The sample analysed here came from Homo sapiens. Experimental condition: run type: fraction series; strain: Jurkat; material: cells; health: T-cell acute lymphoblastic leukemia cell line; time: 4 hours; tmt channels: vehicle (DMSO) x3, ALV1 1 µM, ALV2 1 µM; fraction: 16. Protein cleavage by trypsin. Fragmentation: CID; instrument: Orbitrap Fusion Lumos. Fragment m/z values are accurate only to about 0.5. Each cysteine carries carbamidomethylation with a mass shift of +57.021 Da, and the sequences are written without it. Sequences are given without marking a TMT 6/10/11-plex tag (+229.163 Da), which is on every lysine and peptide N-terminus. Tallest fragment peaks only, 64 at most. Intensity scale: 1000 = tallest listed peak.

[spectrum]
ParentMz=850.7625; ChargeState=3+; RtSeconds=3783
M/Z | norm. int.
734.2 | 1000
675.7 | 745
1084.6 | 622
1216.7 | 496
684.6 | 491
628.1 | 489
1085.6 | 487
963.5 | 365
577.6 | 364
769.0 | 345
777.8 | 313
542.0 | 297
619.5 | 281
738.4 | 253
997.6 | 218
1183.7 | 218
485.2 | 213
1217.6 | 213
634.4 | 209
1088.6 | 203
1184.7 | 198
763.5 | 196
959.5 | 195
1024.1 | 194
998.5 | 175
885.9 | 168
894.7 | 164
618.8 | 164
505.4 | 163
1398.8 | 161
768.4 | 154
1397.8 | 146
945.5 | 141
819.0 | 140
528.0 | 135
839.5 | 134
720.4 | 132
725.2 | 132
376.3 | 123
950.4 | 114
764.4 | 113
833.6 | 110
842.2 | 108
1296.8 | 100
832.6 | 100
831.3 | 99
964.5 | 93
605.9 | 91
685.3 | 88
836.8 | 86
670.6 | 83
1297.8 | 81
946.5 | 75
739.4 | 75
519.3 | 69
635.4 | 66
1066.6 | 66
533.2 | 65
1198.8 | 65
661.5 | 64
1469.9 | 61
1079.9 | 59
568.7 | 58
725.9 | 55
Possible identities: {"SQEQENHATLVSFSEEEK": "99%"}
Modified residues: only the fixed ones
Chemical formula: C103[13C]8H174N26[15N]2O40
Monoisotopic mass: 2549.2651 Da
Matched intensity: 55%
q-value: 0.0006
Order taken from the database: S1-N6, F13-S14
Fragment matches:
- y1, 376.3
- y2, 505.4
- b7(2+), 542.0
- b8(2+), 577.6
- b9-H2O(2+), 618.8
- b9(2+), 628.1
- y3, 634.4
- y3 M+1, 635.4
- b10(2+), 684.6
- b11-H2O(2+), 725.2
- b11(2+), 734.2
- y4, 763.5
- y4 M+1, 764.4
- b12(2+), 777.8
- y5-NH3, 833.6
- b13-H2O(2+), 842.2
- b14(2+), 894.7
- b6, 945.5
- b6 M+1, 946.5
- y6, 997.6
- y6 M+1, 998.5
- y7-H2O, 1066.6
- y7, 1084.6
- y7 M+1, 1085.6
- y8, 1183.7
- y8 M+1, 1184.7
- y9, 1296.8
- y9 M+1, 1297.8
- y10, 1397.8